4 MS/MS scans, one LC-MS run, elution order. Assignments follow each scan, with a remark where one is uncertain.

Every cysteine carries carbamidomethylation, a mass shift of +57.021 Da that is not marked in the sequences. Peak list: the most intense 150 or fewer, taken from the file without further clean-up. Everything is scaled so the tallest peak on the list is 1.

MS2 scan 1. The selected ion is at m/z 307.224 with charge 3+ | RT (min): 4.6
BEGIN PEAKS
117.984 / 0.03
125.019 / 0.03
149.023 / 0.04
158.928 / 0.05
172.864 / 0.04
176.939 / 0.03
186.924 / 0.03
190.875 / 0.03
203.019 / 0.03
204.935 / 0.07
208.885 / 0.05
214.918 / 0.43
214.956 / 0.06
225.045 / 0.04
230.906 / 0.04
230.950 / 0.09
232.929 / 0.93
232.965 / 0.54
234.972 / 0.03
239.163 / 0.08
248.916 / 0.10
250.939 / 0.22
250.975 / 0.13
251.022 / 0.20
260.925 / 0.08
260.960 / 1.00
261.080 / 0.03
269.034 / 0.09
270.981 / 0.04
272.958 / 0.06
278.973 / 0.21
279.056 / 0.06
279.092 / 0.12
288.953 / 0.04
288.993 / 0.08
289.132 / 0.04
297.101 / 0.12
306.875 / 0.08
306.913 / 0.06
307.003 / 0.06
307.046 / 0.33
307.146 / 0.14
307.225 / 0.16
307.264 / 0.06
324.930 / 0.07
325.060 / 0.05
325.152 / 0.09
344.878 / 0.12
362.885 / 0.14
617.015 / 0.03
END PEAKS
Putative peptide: unidentified

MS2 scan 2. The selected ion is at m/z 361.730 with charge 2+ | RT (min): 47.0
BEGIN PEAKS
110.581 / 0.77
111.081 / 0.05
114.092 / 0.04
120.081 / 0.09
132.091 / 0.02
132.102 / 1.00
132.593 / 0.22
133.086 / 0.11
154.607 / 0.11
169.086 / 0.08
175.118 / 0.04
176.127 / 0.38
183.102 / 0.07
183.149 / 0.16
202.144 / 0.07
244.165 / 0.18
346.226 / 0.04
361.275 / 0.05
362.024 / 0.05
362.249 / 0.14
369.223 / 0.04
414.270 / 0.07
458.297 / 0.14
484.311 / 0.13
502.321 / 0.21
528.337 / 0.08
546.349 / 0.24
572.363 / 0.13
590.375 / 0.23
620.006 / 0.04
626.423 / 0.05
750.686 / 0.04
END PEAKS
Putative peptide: unassigned

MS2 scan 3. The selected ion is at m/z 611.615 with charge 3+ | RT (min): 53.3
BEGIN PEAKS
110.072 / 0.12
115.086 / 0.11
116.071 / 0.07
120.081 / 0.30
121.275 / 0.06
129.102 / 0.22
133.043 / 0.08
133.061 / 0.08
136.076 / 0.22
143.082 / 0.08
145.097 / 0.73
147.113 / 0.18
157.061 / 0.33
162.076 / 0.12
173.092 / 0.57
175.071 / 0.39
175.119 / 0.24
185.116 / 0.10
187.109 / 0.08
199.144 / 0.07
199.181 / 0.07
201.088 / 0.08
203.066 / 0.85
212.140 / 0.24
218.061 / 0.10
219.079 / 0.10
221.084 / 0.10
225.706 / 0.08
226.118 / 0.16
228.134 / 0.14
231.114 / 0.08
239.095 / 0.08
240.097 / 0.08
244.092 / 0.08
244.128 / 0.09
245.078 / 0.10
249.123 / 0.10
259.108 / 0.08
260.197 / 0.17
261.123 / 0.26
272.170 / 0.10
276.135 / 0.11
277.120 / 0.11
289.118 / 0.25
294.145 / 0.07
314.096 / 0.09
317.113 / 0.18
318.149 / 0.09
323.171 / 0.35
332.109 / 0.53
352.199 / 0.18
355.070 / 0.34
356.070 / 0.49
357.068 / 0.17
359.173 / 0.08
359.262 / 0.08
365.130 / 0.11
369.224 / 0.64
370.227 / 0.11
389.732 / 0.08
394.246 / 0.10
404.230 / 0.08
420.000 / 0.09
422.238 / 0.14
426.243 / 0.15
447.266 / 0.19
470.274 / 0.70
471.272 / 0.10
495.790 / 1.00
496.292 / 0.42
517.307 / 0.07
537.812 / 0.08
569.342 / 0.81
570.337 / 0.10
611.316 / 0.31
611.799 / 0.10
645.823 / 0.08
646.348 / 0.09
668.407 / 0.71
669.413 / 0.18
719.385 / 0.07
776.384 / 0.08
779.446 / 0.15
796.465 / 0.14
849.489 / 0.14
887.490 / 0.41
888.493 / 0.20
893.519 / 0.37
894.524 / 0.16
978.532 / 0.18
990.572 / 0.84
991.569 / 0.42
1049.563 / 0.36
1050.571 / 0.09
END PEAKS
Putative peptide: SDEFGCM(ox)PPQVVTPPR - 99%
Mods: oxidation on M7; Formula: C78H121N21O26S2; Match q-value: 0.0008; Organism: Homo sapiens
Labelled peaks:
ion	m/z
y1	175.12
y2	272.17
y3	369.22
y3^2	185.12
y4	470.27
y5	569.34
y6	668.41
y7	796.47
y8	893.52
y8^2	447.27
y9	990.57
y9^2	495.79
b2	203.07
b3	332.11
y3-NH3	352.20
y7-NH3	779.45
y7-H2O^2	389.73
b3-H2O	314.10
a2	175.07
int. VV	199.14
int. GC	218.06
int. PQ	226.12
int. QV	228.13
int. DE	245.08
int. EF-CO	249.12
int. EF-H2O	259.11
int. EF	277.12
int. PPQ	323.17
int. FGC	365.13
int. PPQV	422.24
immonium F	120.08
immonium C(cam)	133.04
y3 isotope	370.23
y9^2 isotope	496.29
y6 isotope	669.41
y8 isotope	894.52
y9 isotope	991.57

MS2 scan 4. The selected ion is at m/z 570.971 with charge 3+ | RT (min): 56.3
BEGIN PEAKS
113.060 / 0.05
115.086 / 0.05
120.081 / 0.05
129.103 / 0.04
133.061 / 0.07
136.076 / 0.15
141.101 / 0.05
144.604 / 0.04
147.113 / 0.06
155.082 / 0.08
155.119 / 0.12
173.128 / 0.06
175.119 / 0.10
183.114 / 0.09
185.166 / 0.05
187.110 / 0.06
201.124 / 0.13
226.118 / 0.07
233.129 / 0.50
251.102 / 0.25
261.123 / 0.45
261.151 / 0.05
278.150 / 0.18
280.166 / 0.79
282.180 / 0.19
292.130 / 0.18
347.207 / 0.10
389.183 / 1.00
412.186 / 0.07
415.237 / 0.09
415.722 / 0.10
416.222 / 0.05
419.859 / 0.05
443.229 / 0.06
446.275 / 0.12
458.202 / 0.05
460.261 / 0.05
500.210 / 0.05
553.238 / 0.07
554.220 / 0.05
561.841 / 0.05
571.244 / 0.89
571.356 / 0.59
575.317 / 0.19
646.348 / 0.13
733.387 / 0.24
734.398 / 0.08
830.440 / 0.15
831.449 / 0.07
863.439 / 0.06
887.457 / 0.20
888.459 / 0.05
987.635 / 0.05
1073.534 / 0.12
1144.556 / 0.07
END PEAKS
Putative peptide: LSVLGPAGEGPSAEVTAR - 99%
Mods: none; Formula: C73H123N21O26; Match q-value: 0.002; Organism: Homo sapiens
Labelled peaks:
ion	m/z
y1	175.12
y3	347.21
y4	446.28
y5	575.32
y6	646.35
y7	733.39
y8	830.44
y8^2	415.72
y9	887.46
y11	1073.53
y12	1144.56
b2	201.12
b2-H2O	183.11
b3-H2O	282.18
a2	173.13
int. GPA	226.12
int. PAGEG	412.19
y8^2 isotope	416.22
y8 isotope	831.45
y9 isotope	888.46

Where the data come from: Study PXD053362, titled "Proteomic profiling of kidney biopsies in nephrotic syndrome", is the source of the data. The sample was taken from Homo sapiens. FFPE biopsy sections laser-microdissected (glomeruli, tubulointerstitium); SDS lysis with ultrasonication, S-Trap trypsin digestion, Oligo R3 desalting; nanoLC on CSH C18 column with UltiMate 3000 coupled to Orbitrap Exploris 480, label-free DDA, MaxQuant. Recorded for this sample: material: laser-microdissected kidney biopsy tissue (FFPE); clinical group: idiopathic nephrotic syndrome. Digestion was done with trypsin. The spectra come from Orbitrap Exploris 480, and fragmentation was by HCD.